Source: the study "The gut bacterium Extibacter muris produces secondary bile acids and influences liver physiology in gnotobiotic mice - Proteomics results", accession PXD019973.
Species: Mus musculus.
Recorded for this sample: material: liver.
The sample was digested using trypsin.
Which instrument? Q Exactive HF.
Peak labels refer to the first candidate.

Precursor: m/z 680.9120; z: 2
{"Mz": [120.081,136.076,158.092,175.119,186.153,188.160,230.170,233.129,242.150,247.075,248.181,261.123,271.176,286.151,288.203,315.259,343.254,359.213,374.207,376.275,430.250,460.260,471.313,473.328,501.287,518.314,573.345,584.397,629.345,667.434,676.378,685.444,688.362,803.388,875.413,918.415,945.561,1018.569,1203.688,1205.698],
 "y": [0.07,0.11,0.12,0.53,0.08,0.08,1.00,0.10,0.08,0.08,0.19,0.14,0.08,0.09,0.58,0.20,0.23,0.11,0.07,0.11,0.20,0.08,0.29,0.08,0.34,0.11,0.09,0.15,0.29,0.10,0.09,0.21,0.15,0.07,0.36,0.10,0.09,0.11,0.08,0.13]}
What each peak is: y1 +R (175.12), y5 (676.38), y8 +QLT (1018.57), b1 +[TMT6plex]-L (343.25), b2 +Q (471.31), b3 +L (584.40), b4 +T (685.44), b6 +PY (945.56), y1-17 (158.09), y2-17 (286.15), b4-18 (667.43), a1 (315.26), int PYI (374.21), immonium Y (136.08), intact tag (230.17)
Interpretation: [TMT6plex]-LQLTPYIQR
Probability correct: 99%
Elemental formula: C60[13C]4H106N15[15N]O16
Bonds covered: 6 of 8
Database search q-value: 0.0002
Residues the ladder does not order: P5-Y6, I7-Q8